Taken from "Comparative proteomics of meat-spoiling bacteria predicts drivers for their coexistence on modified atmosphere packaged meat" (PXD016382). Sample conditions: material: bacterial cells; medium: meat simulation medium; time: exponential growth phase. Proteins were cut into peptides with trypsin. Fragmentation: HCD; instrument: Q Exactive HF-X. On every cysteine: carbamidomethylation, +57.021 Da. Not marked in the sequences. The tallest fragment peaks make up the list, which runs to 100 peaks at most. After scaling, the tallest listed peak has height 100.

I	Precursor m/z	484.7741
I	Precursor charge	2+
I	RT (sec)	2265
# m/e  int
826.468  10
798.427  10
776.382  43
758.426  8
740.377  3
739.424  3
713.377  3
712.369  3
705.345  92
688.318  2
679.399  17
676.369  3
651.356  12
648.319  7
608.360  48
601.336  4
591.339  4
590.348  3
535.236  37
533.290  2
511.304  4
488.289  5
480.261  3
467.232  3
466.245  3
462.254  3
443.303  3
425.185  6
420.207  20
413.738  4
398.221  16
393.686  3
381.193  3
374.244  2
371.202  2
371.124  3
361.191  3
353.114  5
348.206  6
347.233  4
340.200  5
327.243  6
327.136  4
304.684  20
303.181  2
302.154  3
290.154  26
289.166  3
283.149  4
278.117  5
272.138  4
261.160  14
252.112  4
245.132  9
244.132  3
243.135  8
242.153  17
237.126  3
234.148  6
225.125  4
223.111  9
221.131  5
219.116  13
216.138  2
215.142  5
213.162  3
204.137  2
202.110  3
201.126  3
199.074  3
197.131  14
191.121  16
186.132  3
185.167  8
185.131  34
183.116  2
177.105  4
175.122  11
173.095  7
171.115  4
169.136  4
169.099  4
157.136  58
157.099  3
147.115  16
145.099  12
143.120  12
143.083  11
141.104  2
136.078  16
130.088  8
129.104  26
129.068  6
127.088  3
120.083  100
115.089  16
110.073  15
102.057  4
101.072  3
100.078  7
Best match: AAFAPLHNK
Match probability: 99%
PTMs: none
Calculated monoisotopic mass: 967.5240 Da
Bonds covered: 7 of 8
Protein match: Acetate kinase (ackA, A0A1D2LLN0)
Measured neutral mass: 967.534 Da
Cleavage: one end was not made by the enzyme
Order not shown by the fragments: none
Peak identities:
110.073 immonium H
115.089 a2
120.083 immonium F
129.104 y1-H2O
130.088 y1-NH3
143.083 b2
147.115 y1
244.132 y2-NH3
261.160 y2
290.154 b3
304.684 y5++
340.200 y6++
348.206 int. PLH
361.191 b4
381.193 y3-NH3
398.221 y3
413.738 y7++
462.254 int. PLHN
511.304 y4
591.339 y5-NH3
608.360 y5
679.399 y6
826.468 y7